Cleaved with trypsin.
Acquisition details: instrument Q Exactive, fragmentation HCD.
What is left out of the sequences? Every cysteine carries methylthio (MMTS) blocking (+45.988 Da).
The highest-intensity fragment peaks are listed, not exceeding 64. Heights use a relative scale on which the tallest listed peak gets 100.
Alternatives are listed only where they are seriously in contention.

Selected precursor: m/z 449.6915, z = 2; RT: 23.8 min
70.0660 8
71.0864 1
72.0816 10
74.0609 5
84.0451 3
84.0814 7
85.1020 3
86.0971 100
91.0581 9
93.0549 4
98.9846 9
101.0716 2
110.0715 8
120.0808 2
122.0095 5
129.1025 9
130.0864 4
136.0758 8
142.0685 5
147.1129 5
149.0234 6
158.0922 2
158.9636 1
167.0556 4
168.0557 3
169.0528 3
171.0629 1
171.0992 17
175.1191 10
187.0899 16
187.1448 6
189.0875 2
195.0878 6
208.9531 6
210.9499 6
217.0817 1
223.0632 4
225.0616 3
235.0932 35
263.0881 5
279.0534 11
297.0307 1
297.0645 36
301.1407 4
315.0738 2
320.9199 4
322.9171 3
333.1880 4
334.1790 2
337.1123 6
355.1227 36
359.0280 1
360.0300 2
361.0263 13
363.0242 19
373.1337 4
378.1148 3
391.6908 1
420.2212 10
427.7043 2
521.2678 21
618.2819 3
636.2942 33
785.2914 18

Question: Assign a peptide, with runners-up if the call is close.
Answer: LCDTSSAR
Confidence in the match: very high
Close rivals: n/a

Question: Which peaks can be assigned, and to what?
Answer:
- y1+, 175.12
- y3+, 333.19
- y4+, 420.22
- y5+, 521.27
- y6+, 636.29
- y7+, 785.29
- b2+, 263.09
- b3+, 378.11
- y1-NH3+, 158.09
- y6-H2O+, 618.28
- a2+, 235.09
- int TS, 189.09
- int DT, 217.08
- T immonium, 74.06
- L/I immonium, 86.10

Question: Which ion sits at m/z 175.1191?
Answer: m/z 175.1191 = y1+; the last residue (R), charge 1+.

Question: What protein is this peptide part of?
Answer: ORC ubiquitin ligase 1 (OBI1, Q5W0B1), residues 320 to 327.

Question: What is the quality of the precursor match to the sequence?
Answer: The computed m/z is 449.6915; the error is therefore 0.0 ppm.

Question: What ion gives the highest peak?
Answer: The ion L/I immonium gives the peak at m/z 86.0971; it corresponds to the immonium ion of leucine or isoleucine.